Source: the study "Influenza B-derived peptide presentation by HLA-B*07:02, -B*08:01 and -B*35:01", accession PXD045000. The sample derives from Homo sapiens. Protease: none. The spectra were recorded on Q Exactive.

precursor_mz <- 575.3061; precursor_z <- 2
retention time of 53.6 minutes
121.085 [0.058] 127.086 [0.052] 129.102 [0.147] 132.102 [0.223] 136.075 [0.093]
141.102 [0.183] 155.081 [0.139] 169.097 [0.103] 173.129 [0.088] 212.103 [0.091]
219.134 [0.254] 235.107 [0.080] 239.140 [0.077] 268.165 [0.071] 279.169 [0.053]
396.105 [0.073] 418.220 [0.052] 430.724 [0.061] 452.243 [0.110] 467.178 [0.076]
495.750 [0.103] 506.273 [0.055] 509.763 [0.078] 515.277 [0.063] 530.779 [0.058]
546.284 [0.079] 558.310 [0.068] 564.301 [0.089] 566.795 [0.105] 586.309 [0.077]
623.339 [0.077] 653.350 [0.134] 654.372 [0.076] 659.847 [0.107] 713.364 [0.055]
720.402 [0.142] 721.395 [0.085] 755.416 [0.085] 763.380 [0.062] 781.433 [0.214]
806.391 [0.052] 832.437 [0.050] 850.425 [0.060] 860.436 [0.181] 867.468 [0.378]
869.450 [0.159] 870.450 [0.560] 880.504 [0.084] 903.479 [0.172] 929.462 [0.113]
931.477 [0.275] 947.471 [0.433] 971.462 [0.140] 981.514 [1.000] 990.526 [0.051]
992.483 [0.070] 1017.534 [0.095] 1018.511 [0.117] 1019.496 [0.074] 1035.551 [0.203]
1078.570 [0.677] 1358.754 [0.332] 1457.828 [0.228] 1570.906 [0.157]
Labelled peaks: y1 +L 132.102, y2 +S 219.134, y5 +PTF 564.301, y6 +R 720.402, y7 +F 867.468, y8 +N 981.514, y9 +P 1078.570, b2 +AP 169.097, b5 +NFR 586.309, b8 +PTF 931.477, b9 +S 1018.511, b9(2+) 509.763, y9-18(2+) 530.779, a2 141.102, a5 558.310, a8 903.479, prec-17(2+) 566.795, int(PN) 212.103, int(FS) 235.107, int(NFR) 418.220
Interpretation: APNFRPTFSL
ID confidence: 99%
Theoretical neutral mass: 1148.5978 Da
Bond coverage: 7 of 9
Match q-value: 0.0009
Precursor neutral mass: 1148.598 Da
Stretches of unproven order: P6-F8